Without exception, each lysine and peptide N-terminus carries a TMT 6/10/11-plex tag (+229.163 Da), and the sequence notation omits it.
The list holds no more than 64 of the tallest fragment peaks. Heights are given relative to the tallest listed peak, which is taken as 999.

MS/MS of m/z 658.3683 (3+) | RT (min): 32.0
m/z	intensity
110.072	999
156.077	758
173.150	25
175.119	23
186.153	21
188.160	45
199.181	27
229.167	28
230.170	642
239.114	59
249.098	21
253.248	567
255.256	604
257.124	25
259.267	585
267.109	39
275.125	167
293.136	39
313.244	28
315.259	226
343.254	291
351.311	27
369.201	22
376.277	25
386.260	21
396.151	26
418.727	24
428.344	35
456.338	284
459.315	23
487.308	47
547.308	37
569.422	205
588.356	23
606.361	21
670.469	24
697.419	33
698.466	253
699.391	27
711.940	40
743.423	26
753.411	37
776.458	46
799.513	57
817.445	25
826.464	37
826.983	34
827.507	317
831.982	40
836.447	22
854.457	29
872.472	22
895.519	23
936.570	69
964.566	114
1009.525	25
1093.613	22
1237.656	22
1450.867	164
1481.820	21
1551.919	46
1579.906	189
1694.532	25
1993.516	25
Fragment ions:
  156.077 y1 +H
  293.136 y2 +H
  1009.525 y6
  343.254 b1 +I
  456.338 b2 +L
  569.422 b3 +L
  698.466 b4 +E
  827.507 b5 +E
  964.566 b6 +H
  1093.613 b7 +E
  547.308 b7++
  1450.867 b8 +K
  1579.906 b9 +E
  275.125 y2-H2O
  831.982 b10-H2O++
  315.259 a1
  428.344 a2
  670.469 a4
  799.513 a5
  936.570 a6
  1551.919 a9
  239.114 internal-TH
  249.098 internal-EH-H2O
  267.109 internal-EH
  396.151 internal-EEH
  459.315 internal-EK-CO
  487.308 internal-EK
  588.356 internal-KET
  753.411 internal-EHEK
  110.072 H immonium
  230.170 tag ion
ID: ILLEEHEKETHH
Conf.: 0.99
Modifications: only the fixed ones | Chemical formula: C82[13C]8H143N21[15N]2O26 | Error: +2.4 ppm | Share of listed intensity explained: 67% | Bonds covered: 11 of 11 | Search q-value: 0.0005 | Cleavage: one end was not made by the enzyme | Residues whose order the peaks leave open: none

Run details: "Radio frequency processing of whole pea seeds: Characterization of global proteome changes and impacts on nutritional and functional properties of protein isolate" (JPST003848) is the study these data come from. The biological material was derived from Lathyrus oleraceus subsp. oleraceus. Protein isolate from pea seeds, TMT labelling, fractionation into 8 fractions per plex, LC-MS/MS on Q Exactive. Sample conditions: material: seed protein isolate. The peptides result from digestion with trypsin. Spectra were acquired on Q Exactive.